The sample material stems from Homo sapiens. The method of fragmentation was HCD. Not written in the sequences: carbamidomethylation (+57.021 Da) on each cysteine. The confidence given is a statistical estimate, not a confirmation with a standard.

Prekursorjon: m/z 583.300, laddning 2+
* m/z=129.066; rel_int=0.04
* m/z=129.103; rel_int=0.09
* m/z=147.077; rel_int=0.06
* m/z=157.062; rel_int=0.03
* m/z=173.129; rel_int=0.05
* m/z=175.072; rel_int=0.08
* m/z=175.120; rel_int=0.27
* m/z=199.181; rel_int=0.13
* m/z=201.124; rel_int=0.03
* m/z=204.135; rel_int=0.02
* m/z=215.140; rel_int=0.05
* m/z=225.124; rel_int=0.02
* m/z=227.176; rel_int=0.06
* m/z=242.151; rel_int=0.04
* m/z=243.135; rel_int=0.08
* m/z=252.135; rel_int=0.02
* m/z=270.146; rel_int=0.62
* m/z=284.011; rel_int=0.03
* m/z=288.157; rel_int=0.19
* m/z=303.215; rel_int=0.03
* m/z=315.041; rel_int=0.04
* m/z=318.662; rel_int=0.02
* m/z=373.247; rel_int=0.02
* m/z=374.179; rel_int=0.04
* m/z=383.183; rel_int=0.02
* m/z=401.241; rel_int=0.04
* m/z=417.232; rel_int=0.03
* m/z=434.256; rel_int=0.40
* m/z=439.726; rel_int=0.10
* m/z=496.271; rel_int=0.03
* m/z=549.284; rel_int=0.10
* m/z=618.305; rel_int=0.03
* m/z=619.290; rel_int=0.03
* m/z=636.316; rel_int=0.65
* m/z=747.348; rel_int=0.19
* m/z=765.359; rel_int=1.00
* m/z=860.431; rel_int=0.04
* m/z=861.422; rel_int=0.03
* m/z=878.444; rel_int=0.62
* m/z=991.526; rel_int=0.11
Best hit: SSLLESDMKR
Match confidence: secure
PTMs: none
Elemental formula: C47H84N14O18S
Theoretical neutral mass: 1164.5809 Da
Identified fragments:
m/z 765.359: y6
m/z 636.316: y5
m/z 878.444: y7
m/z 270.146: b3-H2O
m/z 434.256: y3
m/z 175.120: y1
m/z 288.157: b3
m/z 747.348: y6-H2O
m/z 199.181: internal LL-CO
m/z 991.526: y8
m/z 439.726: y7 2+
m/z 549.284: y4
m/z 243.135: internal LE
m/z 175.072: b2
m/z 147.077: a2
m/z 227.176: internal LL
m/z 173.129: internal SL-CO
m/z 215.140: internal LE-CO
m/z 374.179: y6-H2O 2+
m/z 860.431: y7-H2O
m/z 401.241: b4
m/z 861.422: y7-NH3
m/z 201.124: internal SL
m/z 496.271: y8 2+
m/z 417.232: y3-NH3
m/z 303.215: y2
m/z 157.062: b2-H2O
m/z 619.290: y5-NH3
m/z 618.305: y5-H2O
m/z 318.662: y5 2+
m/z 383.183: y6 2+
m/z 225.124: internal LE-H2O
m/z 373.247: a4